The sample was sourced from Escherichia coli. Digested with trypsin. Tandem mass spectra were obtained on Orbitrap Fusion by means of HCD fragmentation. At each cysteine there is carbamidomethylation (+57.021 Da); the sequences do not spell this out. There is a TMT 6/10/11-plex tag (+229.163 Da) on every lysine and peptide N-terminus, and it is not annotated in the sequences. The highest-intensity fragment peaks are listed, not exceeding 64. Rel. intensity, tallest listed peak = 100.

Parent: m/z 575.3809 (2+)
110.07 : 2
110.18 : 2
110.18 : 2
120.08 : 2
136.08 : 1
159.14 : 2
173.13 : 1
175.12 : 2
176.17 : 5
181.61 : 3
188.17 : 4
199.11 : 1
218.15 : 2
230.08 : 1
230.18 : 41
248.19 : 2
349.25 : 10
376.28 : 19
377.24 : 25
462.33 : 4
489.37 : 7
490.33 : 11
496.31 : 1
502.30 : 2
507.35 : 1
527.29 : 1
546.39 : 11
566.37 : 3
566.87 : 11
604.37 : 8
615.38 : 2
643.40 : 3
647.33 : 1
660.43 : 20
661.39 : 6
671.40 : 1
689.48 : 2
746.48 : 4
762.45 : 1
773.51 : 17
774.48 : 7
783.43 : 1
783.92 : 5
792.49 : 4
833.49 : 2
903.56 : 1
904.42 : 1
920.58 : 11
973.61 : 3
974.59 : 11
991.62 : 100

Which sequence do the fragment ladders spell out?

The precursor ion at m/z 575.3809 carries charge 2+, so its neutral mass is 1148.747 Da.

y ions, from the C-terminus, starting at water plus a proton (19.018):
y1 376.28: +357.26 = K(+229.16)
y2 489.37: +113.09 = L/I
y3 546.39: +57.02 = G
y 660.43: +114.04 = possibly N, or G + G
y 773.51: +113.08 = L/I
Delta mass, final y ion to intact peptide (MH+): 376.24 = F with the terminal +229.16

Take a proton (1.007) as the start and read the b series from the N-terminus:
b1 377.24: +376.23 = F with the terminal +229.16
b2 490.33: +113.09 = L/I
b 604.37: +114.04 = possibly N, or G + G
b 661.39: +57.02 = G
b 774.48: +113.09 = L/I
From the final b ion to the full peptide (MH+, water subtracted): 357.26 = K(+229.16)

That gives FL(114.04 Da)GLK; these steps do not settle the rest. L stands for leucine or isoleucine, which have the same mass.

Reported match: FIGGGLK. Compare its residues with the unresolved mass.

GG weighs 114.043, for the gap of 114.04.
Calculated mass 1148.732 Da; observed 1148.747 Da.

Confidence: strong, 95%
Explained peaks: 377.24 (b1), 660.43 (y5), 376.28 (y1), 773.51 (y6), 490.33 (b2), 566.87 (precursor-NH3^2), 546.39 (y3), 349.25 (a1), 604.37 (b4), 489.37 (y2), 774.48 (b6), 661.39 (b5), 746.48 (a6), 462.33 (a2), 643.40 (y5-NH3), 566.37 (precursor-H2O^2), 120.08 (immonium F)